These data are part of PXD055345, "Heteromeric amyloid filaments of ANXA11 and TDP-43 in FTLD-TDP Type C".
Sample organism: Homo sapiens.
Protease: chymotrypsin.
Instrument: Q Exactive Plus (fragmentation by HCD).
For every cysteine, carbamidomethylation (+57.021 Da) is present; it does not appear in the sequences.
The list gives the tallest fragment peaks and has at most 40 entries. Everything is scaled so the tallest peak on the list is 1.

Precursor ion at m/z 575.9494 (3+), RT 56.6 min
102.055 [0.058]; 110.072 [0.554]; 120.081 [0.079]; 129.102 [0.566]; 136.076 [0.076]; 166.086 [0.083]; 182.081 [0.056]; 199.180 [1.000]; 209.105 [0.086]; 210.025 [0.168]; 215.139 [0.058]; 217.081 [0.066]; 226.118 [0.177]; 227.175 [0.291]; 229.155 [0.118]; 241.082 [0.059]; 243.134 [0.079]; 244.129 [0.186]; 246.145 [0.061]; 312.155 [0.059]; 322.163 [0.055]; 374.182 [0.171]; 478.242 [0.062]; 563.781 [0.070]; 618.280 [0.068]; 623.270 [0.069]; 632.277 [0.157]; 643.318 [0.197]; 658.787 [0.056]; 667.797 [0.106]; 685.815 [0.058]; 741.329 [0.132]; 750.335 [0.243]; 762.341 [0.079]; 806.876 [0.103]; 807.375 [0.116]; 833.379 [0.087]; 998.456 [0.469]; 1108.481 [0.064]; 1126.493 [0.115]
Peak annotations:
102.06 → immonium E
110.07 → immonium H
120.08 → immonium F
166.09 → y1
199.18 → a2
215.14 → internal LE-CO
227.18 → b2
243.13 → internal LE
244.13 → internal DK
322.16 → y6++
374.18 → y3
478.24 → internal PTAHA
563.78 → y10++
643.32 → y6
685.82 → y12++
741.33 → y13-H2O++
750.34 → y13++
806.88 → y14++
807.38 → y14++ iso1
998.46 → y9
Putative peptide: LLEEDKPEEPTAHAF (very strong, 99%)
Theoretical neutral mass: 1724.8257 Da
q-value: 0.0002
Organism: Homo sapiens
Order not shown by the fragments: E4-D5, P7-E9, P10-A12, H13-A14